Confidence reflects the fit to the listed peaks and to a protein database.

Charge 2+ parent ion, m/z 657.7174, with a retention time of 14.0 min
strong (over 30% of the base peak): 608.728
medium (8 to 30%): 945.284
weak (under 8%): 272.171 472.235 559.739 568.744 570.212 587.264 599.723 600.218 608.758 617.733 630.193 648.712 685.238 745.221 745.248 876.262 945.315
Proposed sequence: RDY[Phospho]DDMS[Phospho]PR
Confidence: 99%
PTMs: phosphorylation on Y3 and phosphorylation on S7; Chemical formula: C46H73N15O24P2S; Mass error: +4.1 ppm; Intensity explained: 88%; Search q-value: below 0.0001; Protein's organism: Homo sapiens; Order not fixed by the main ion series: R1-D4, P8-R9
Labelled peaks:
- 272.171: y2
- 472.235: y4-H3PO4
- 570.212: y4
- 587.264: y5-H3PO4
- 608.728: parent-H3PO4^2
- 630.193: b4
- 648.712: parent-H2O^2
- 685.238: y5
- 745.221: b5
- 876.262: b6
- 945.284: b7-H3PO4
- 945.315: y7-H3PO4

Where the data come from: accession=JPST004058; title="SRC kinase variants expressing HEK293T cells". The sample under study is from Homo sapiens. Experimental condition: strain: HEK293T; material: cell lysate; extract: TiO2 phosphopeptide enrichment. Protease: trypsin.